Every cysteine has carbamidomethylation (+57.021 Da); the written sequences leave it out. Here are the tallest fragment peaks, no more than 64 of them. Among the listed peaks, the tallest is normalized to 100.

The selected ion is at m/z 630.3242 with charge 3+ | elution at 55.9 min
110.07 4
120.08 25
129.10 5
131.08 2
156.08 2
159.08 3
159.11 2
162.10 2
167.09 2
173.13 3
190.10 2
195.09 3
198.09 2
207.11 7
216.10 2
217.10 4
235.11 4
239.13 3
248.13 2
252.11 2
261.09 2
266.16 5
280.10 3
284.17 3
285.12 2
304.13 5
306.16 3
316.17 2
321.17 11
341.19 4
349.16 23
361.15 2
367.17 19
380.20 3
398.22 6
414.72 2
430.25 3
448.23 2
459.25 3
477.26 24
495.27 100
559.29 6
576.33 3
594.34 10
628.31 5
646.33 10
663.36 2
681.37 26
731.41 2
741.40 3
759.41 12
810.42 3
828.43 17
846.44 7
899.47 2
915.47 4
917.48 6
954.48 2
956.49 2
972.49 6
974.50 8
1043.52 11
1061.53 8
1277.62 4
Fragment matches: 284.17 [y2 +HK], 341.19 [y3 +G], 398.22 [y4 +G], 495.27 [y5 +P], 248.13 [y5 2+], 594.34 [y6 +V], 681.37 [y7 +S], 828.43 [y8 +F], 414.72 [y8 2+], 915.47 [y9 +S], 972.49 [y10 +G], 1043.52 [y11 +A], 430.25 [b4], 559.29 [b5 +E], 646.33 [b6 +S], 759.41 [b7 +I], 380.20 [b7 2+], 846.44 [b8 +S], 917.48 [b9 +A], 459.25 [b9 2+], 974.50 [b10 +G], 1061.53 [b11 +S], 129.10 [y1-H2O], 266.16 [y2-H2O], 663.36 [y7-H2O], 810.42 [y8-H2O], 954.48 [y10-H2O], 207.11 [b4-NH3 2+], 628.31 [b6-H2O], 741.40 [b7-H2O], 899.47 [b9-H2O], 956.49 [b10-H2O], 1277.62 [b13-H2O], 731.41 [a7], 131.08 [int SA-CO], 159.08 [int SA], 167.09 [int GH-CO], 195.09 [int GH], 198.09 [int SAG-H2O], 216.10 [int SAG], 217.10 [int SF-H2O], 235.11 [int SF], 252.11 [int GGH], 261.09 [int ME], 349.16 [int PGGH], 110.07 [immonium H], 120.08 [immonium F]
Proposed peptide: KGLMESISAGSFSVPGGHK - very strong
Modified residues: none
Elemental formula: C82H133N23O26S
Theoretical neutral mass: 1887.9513 Da
Mass error: -0.3 ppm
Bonds covered: 14 of 18
Observed mass: 1887.951 Da
Residues the ladder does not order: K1-M4, H18-K19

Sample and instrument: The sample is from Homo sapiens. MS2 fragmentation method: HCD.